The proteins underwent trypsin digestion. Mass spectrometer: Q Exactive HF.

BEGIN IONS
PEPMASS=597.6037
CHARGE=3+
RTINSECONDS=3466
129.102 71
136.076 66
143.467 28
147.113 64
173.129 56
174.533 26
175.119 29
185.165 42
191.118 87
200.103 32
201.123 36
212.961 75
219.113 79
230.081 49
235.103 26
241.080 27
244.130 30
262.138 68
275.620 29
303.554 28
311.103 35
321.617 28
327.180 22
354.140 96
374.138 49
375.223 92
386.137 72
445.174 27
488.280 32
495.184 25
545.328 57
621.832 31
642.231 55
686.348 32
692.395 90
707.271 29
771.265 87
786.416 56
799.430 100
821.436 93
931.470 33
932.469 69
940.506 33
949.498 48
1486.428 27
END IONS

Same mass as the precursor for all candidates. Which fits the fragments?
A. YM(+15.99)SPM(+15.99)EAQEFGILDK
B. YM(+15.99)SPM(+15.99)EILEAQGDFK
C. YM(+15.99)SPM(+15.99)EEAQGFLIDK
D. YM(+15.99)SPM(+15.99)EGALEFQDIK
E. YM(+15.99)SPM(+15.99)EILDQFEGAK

A
How many b and y ions match? 11 for A, 5 for B, 8 for C, 6 for D and 5 for E.

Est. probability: 0.99
Ions assigned: 129.102 -> y1-H2O+; 136.076 -> Y immonium; 147.113 -> y1+; 200.103 -> int(AQ); 244.130 -> y2-H2O+; 262.138 -> y2+; 311.103 -> b2+; 374.138 -> int(PM(+15.99)E); 375.223 -> y3+; 445.174 -> int(PM(+15.99)EA); 495.184 -> b4+; 545.328 -> y5+; 642.231 -> b5+; 692.395 -> y6+; 707.271 -> b6-CH4SO+; 771.265 -> b6+; 821.436 -> y7+; 932.469 -> y8-NH3+; 949.498 -> y8+